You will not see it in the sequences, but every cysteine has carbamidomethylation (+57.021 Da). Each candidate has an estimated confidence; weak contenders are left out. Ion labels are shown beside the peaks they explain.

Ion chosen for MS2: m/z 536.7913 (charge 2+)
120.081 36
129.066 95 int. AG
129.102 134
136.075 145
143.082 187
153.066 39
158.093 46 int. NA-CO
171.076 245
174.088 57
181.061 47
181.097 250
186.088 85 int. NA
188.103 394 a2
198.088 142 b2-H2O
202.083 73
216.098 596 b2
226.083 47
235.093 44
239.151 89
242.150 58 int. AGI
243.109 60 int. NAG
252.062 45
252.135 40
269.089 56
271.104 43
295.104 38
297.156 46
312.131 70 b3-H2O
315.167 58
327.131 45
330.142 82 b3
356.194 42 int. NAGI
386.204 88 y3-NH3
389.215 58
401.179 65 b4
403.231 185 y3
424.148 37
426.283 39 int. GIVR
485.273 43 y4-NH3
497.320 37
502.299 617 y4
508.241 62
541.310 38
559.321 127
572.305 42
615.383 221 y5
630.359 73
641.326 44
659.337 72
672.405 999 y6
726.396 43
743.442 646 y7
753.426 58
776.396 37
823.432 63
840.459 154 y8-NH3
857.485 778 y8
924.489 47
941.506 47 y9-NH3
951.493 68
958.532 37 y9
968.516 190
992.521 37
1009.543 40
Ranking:
* NTNAGIVRDL | 0.99
Mods: none
Elemental formula: C44H77N15O16
Monoisotopic mass: 1071.5673 Da
Precursor error: +0.7 ppm
Cleavages seen: 7 of 9
Protein's organism: Caenorhabditis elegans

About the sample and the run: The analysed material came from Caenorhabditis elegans. Digestion: chymotrypsin.